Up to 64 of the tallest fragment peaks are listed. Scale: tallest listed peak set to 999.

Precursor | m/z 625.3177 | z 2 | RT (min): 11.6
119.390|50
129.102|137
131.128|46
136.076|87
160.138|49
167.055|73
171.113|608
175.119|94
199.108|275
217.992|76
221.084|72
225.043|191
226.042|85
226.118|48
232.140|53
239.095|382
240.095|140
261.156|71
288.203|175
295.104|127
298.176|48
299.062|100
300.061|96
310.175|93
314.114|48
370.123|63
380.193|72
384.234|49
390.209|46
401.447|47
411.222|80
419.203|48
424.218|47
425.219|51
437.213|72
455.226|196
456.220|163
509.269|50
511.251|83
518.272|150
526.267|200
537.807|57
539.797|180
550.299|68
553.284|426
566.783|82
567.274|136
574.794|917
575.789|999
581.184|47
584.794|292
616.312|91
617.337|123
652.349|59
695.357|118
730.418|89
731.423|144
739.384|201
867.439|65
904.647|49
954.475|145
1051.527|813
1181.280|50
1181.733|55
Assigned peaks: 171.113 is a2, 175.119 is y1, 199.108 is b2, 232.140 is y2, 425.219 is y8-H2O++, 511.251 is b5, 526.267 is y10++, 553.284 is y5, 574.794 is y11++, 616.312 is parent-H2O++, 652.349 is y6, 739.384 is y7, 867.439 is y8, 954.475 is y9, 1051.527 is y10
Suggested sequence: TPPSQSVPSHGR (confidence 0.99)
Precursor error: -0.2 ppm
Explained intensity: 41%
Bond coverage: 9 of 11
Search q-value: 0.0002
Organism: Phaffia rhodozyma
Measured neutral mass: 1248.621 Da
Residues whose order the peaks leave open: P8-H10

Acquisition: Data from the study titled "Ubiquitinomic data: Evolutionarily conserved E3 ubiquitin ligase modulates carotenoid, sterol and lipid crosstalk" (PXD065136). Source organism: Phaffia rhodozyma. Recorded for this sample: strain: CBS 6938; genotype: wild type; material: cells; time: 12 h culture; extract: K-ε-GG ubiquitin remnant peptide enrichment. Peptides were produced with trypsin as the protease. Setup: Q Exactive HF-X, HCD.